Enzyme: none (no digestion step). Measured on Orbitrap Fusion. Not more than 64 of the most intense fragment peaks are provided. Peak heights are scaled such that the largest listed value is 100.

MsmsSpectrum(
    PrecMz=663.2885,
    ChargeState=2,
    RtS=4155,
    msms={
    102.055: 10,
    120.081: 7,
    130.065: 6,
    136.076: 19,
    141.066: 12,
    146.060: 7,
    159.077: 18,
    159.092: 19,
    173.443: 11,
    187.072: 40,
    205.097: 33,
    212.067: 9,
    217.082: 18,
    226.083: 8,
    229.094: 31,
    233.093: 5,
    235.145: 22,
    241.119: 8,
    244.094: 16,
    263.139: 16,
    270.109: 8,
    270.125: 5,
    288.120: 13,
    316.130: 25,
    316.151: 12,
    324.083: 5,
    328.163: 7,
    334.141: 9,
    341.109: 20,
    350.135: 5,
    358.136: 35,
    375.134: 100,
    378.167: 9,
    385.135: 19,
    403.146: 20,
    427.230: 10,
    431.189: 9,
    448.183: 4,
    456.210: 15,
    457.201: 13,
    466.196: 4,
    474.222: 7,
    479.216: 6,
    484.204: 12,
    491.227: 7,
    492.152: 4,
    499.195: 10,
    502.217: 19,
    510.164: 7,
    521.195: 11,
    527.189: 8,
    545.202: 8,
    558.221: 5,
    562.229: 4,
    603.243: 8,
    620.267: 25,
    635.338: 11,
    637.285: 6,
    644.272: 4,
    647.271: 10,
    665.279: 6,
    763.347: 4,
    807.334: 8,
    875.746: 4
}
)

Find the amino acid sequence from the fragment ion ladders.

The neutral mass of the precursor (m/z 663.2885, 2+) is 1324.562 Da.

y ions in order from the C-terminus, measured from water plus a proton (19.018):
y1 205.097: +186.079 = W
y2 334.141: +129.044 = E
y3 448.183: +114.042 = N
y4 562.229: +114.046 = N
Going from the last y ion to the whole peptide (MH+): 763.34 = an open gap

From a start of one proton (1.007), the b ions read from the N-terminal end:
b? 187.072: +186.065 = a mass that would fit W, or A + D, or E + G
b? 288.120: +101.048 = T
b? 403.146: +115.026 = D
b? 502.217: +99.071 = V
b? 665.279: +163.062 = Y

From b 665.279, y 562.229 and the neutral mass: 99.07 = V

The steps fix <gap 186.065>TDVYVNNEW, where a mass stands for residues that they leave open.

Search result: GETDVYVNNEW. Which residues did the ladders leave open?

- GE: calculated 186.064, observed 186.065
Its calculated mass is 1324.557 Da, and the precursor gives 1324.562.

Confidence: 99%
What each peak is:
102.055: imm E
136.076: imm Y
159.077: a2
159.092: imm W
187.072: b2
205.097: y1
270.109: b3-H2O
288.120: b3
316.130: y2-H2O
316.151: int. TDV
328.163: int. VNN
334.141: y2
358.136: int. NNE
378.167: int. DVY
385.135: b4-H2O
403.146: b4
448.183: y3
474.222: a5
479.216: int. TDVY
484.204: b5-H2O
491.227: int. YVNN
502.217: b5
545.202: y4-NH3
562.229: y4
637.285: a6
644.272: y5-NH3
647.271: b6-H2O
665.279: b6
807.334: y6-NH3